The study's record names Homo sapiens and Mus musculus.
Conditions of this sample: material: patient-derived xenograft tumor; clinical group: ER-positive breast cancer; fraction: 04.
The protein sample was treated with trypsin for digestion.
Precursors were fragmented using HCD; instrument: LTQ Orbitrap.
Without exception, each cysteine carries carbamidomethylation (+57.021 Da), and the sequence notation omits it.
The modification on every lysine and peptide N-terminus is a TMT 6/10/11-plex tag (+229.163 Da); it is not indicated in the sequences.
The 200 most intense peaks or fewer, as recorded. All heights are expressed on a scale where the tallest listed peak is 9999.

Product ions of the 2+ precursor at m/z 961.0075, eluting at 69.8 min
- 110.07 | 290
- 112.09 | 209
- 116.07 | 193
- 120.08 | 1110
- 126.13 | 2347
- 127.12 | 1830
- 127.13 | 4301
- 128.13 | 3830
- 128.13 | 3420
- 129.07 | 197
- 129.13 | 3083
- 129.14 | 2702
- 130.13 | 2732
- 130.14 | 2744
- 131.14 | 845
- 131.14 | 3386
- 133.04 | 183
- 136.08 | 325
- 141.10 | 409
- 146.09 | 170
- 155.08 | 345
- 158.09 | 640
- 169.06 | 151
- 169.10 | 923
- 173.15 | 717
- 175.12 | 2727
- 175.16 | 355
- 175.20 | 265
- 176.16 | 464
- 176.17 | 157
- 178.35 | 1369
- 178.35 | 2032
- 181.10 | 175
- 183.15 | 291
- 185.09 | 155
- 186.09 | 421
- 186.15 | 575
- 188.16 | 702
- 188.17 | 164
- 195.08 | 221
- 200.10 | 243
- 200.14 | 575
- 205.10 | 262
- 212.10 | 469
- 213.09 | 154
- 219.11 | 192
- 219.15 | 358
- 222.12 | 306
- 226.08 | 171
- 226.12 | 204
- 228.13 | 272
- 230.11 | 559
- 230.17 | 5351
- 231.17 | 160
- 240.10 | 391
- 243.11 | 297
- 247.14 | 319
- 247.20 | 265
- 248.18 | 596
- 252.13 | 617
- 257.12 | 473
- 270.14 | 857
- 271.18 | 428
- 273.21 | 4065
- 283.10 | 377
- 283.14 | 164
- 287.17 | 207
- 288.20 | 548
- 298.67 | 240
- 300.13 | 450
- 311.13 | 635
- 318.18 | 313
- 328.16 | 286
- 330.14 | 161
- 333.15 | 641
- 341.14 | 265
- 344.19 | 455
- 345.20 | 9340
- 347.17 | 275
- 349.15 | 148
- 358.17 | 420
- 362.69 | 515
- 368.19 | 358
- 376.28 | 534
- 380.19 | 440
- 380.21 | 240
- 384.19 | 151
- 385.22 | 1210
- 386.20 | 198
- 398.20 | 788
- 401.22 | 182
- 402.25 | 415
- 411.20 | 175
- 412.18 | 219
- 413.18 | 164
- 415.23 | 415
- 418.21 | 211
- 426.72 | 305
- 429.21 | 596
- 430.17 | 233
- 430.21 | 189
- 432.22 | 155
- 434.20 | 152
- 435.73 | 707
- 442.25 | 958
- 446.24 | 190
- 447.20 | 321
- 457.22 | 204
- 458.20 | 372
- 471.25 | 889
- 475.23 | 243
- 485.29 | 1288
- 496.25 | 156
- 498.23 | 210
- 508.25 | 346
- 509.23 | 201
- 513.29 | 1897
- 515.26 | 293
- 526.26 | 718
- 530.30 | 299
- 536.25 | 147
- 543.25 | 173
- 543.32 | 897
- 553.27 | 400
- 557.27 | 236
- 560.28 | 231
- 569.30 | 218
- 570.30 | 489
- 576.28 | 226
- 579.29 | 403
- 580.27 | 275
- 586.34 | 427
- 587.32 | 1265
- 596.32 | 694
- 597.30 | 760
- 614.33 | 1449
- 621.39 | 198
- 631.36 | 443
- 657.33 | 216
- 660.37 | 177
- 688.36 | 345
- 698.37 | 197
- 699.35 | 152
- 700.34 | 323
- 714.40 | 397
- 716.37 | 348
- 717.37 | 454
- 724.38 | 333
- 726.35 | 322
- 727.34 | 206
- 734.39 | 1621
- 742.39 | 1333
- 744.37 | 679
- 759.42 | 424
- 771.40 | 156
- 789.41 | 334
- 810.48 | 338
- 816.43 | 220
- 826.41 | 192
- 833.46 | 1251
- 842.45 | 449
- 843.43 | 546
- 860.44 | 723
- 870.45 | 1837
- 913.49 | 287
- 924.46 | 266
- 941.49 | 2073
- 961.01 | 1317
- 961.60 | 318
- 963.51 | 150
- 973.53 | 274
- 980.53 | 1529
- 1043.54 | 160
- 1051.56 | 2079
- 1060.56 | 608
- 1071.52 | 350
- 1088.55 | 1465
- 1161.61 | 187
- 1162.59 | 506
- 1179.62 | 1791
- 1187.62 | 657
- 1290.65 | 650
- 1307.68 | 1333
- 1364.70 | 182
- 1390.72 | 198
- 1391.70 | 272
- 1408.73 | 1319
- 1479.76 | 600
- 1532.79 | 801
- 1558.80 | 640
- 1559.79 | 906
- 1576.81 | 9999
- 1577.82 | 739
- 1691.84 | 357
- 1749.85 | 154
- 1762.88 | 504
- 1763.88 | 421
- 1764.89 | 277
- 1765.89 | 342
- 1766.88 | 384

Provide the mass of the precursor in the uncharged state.
The m/z less the proton mass (1.00728), all multiplied by 2, is 1920.000 Da.

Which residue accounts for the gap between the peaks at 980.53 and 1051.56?
Measured gap 71.03 versus residue mass 71.04: a match to alanine (A).

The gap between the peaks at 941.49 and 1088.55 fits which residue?
Observed 147.06, residue mass 147.07, matched to phenylalanine (F).

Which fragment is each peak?
175.12,y1
288.20,y2
402.25,y3
530.30,y4
587.32,y5
734.39,y6
833.46,y7
980.53,y8
1051.56,y9
1179.62,y10
1307.68,y11
1408.73,y12
1479.76,y13
1576.81,y14
345.20,b1
442.25,b2
513.29,b3
614.33,b4
742.39,b5
870.45,b6
941.49,b7
1088.55,b8
1187.62,b9
1391.70,b11
158.09,y1-NH3
271.18,y2-NH3
385.22,y3-NH3
717.37,y6-NH3
816.43,y7-NH3
963.51,y8-NH3
1162.59,y10-NH3
1290.65,y11-NH3
1390.72,y12-H2O
1558.80,y14-H2O
1559.79,y14-NH3
596.32,b4-H2O
724.38,b5-H2O
924.46,b7-NH3
1071.52,b8-NH3
485.29,a3
586.34,a4
714.40,a5
842.45,a6
913.49,a7
1060.56,a8
961.01,precursor^2+
141.10,int PA-CO
169.10,int PA
186.09,int GQ
200.10,int QA
200.14,int NL-CO
205.10,int FG
212.10,int TQ-H2O
219.11,int AF
219.15,int FV-CO
228.13,int NL
230.11,int TQ
243.11,int QN
247.14,int FV
252.13,int PAT-H2O
257.12,int QQ
270.14,int PAT
300.13,int GQN
318.18,int AFV
328.16,int QQA
333.15,int FGQ
347.17,int QAF
358.17,int TQQ
398.20,int PATQ
429.21,int ATQQ
432.22,int VFGQ
446.24,int QAFV
447.20,int FGQN
475.23,int QQAF
526.26,int PATQQ
597.30,int PATQQA
112.09,immonium R-NH3
120.08,immonium F
230.17,tag ion
126.13,reporter
127.12,reporter
127.13,reporter
128.13,reporter
128.13,reporter
129.13,reporter
129.14,reporter
130.13,reporter
130.14,reporter
131.14,reporter
131.14,reporter
231.17,tag ion M+1
1577.82,y14 M+1

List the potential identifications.
DPATQQAFVFGQNLR
ID confidence: 99%
Probably co-isolated: WSGQTAICDNGAGYCSNPGIPIGTR [z=3] - y5 543.32, b4 688.36, b5 789.41, y8 810.48, b6 860.44, b7 973.53